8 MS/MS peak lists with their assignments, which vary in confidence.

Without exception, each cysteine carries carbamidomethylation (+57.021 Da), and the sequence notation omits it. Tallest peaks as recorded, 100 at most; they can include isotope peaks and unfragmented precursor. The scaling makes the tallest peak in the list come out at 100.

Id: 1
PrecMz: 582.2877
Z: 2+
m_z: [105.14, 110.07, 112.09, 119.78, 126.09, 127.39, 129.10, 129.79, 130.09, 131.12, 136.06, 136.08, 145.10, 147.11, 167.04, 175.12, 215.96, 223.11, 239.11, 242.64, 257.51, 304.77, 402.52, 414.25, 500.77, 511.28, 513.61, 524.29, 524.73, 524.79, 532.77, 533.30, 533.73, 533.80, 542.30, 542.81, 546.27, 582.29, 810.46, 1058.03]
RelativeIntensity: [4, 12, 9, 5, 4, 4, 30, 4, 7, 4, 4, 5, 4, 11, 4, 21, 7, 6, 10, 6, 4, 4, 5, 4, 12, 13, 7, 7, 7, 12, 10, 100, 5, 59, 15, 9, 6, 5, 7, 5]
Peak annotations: -
Sequence: no confident match

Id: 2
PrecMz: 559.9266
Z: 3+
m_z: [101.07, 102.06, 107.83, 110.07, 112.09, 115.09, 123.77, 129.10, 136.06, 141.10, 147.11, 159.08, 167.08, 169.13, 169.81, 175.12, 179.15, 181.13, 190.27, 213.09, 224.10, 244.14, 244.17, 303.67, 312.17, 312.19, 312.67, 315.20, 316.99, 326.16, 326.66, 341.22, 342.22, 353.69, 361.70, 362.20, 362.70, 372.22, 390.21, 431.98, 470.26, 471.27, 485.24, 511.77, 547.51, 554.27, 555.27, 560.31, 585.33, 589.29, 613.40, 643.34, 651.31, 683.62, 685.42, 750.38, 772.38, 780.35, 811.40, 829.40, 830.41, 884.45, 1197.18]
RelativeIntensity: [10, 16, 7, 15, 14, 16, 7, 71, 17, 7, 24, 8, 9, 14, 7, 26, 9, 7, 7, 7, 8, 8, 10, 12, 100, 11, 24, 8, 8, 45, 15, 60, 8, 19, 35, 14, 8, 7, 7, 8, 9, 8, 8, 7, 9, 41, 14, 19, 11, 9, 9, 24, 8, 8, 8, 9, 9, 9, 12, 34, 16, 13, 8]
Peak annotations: -
Sequence: no confident match

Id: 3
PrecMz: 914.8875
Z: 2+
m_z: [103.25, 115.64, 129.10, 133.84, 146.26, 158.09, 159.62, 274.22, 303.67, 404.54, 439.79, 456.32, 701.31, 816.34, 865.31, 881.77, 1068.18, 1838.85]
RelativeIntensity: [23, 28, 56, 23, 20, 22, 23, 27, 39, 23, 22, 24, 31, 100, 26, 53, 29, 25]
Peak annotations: -
Sequence: no reliable match

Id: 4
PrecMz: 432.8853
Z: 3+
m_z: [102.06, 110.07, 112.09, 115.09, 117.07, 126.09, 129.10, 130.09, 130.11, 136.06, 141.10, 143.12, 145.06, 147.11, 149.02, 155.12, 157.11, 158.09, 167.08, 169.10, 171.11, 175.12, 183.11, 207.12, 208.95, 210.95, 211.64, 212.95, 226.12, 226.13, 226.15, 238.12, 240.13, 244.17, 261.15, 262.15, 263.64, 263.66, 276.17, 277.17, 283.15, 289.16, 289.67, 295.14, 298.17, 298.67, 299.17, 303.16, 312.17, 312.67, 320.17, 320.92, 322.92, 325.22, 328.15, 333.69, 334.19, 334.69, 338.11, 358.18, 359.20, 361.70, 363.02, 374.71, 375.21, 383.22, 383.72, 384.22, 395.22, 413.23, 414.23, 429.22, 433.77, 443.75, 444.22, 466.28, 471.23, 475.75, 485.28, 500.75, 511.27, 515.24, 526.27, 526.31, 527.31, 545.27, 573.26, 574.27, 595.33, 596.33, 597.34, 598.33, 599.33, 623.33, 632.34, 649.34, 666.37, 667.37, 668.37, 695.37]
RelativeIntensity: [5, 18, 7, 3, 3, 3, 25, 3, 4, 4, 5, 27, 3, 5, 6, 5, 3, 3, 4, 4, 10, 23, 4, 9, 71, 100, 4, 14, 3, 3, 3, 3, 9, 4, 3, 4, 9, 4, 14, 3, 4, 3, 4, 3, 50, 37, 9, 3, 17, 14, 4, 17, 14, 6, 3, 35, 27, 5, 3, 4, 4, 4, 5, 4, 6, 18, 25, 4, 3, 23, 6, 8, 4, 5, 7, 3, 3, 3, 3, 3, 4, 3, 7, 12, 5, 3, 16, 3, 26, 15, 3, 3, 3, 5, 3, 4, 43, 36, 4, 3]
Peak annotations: -
Sequence: not identified

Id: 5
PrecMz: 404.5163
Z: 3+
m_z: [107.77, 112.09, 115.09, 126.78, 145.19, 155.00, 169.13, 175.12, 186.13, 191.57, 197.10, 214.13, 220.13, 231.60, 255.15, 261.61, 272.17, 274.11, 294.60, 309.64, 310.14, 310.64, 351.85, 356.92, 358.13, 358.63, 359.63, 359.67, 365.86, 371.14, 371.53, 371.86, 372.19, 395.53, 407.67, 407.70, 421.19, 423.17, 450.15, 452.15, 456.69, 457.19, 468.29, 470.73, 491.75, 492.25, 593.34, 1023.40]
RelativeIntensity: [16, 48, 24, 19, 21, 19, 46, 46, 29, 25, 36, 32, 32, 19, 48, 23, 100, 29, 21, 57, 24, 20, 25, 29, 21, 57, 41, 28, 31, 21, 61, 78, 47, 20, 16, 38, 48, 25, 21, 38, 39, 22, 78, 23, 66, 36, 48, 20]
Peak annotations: -
Sequence: no peptide assigned

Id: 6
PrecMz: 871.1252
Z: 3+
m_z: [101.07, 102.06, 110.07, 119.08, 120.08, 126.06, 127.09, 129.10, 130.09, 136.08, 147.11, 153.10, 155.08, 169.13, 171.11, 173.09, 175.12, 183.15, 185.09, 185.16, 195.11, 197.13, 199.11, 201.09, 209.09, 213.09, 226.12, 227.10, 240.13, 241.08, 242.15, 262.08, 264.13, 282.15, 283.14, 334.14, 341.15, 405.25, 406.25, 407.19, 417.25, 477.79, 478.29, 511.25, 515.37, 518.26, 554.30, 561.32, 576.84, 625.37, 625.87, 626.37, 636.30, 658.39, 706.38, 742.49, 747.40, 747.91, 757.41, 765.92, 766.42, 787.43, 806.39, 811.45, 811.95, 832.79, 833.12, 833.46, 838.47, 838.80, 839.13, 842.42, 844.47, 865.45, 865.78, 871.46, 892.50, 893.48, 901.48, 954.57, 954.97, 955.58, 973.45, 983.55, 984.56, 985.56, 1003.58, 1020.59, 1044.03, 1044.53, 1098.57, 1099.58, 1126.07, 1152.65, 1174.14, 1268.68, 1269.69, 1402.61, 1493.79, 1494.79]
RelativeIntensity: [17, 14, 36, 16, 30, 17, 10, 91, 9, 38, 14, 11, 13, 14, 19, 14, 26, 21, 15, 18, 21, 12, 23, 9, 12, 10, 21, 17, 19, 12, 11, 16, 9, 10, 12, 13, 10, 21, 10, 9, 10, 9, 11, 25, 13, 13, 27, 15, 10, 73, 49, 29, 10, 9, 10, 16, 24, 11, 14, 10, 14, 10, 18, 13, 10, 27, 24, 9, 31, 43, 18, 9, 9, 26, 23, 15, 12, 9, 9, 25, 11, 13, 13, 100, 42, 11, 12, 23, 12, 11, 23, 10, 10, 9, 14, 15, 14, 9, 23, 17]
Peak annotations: -
Sequence: no peptide assigned

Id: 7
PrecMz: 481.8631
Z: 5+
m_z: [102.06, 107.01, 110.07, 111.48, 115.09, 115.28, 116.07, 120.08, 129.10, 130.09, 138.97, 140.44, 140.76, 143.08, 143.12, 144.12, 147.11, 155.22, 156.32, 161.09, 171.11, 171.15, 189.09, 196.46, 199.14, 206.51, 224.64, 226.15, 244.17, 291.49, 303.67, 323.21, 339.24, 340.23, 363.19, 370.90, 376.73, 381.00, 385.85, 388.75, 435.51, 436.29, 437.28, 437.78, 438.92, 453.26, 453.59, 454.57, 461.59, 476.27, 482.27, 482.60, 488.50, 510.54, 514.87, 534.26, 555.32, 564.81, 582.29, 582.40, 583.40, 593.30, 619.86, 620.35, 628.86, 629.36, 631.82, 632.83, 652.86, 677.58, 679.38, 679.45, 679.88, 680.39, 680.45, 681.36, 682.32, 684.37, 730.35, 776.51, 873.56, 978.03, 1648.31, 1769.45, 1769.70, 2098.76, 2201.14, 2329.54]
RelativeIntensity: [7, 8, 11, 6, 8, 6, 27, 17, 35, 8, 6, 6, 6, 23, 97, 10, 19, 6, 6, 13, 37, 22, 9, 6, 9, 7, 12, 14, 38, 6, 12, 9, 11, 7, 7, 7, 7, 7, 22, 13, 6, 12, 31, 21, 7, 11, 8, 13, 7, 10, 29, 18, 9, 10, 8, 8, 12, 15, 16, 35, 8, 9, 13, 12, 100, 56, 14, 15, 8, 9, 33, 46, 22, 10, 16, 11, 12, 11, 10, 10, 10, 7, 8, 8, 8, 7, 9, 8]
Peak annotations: -
Sequence: not identified

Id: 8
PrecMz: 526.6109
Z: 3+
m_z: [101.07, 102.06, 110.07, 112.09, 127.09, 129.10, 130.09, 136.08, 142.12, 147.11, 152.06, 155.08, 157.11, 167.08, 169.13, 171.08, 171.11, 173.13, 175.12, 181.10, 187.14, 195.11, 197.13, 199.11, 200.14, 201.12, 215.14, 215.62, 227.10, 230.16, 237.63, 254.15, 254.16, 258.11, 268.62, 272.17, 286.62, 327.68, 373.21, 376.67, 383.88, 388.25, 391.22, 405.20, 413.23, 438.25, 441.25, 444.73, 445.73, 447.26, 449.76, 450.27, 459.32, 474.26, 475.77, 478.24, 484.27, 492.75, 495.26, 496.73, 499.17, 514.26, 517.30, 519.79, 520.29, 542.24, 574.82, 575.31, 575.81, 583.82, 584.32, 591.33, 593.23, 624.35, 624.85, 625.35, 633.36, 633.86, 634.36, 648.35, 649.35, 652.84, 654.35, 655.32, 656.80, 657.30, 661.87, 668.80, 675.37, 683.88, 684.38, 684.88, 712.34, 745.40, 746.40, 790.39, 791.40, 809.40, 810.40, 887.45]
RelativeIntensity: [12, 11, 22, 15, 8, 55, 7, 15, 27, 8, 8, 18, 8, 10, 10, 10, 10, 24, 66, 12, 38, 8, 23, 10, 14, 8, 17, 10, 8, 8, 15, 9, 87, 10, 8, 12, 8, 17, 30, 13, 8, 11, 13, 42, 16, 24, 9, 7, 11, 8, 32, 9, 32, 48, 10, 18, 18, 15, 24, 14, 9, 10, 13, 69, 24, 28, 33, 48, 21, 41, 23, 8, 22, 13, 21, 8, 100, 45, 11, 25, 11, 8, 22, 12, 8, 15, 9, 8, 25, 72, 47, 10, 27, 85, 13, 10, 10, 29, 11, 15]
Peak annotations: y1+ +R 175.12 | y3+ +KR 459.32 | y3++ 230.16 | y7++ 449.76 | b2+ +IT 215.14 | y1-H2O+ 157.11 | y7-NH3++ 441.25 | y8-H3PO4++ 484.27 | y9-H3PO4++ 519.79 | y10-H3PO4++ 583.82 | y11-H3PO4++ 633.36 | y12-H3PO4++ 683.88 | b2-H2O+ 197.13 | b11-H3PO4++ 575.31 | a2+ 187.14 | imm(Q) 101.07 | imm(R-NH3) 112.09 | y7++ iso1 450.27 | y9-H3PO4++ iso1 520.29 | b11-H3PO4++ iso1 575.81 | y10-H3PO4++ iso1 584.32 | y11-H3PO4++ iso1 633.86 | y11-H3PO4++ iso2 634.36 | y12-H3PO4++ iso1 684.38 | y12-H3PO4++ iso2 684.88
Sequence: ITVQAS[Phospho]PNLDKRR (prob. 0.99)

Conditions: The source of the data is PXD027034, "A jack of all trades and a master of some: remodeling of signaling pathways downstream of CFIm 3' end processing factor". The sample is from Homo sapiens. Measurements were performed with Q Exactive HF as the instrument.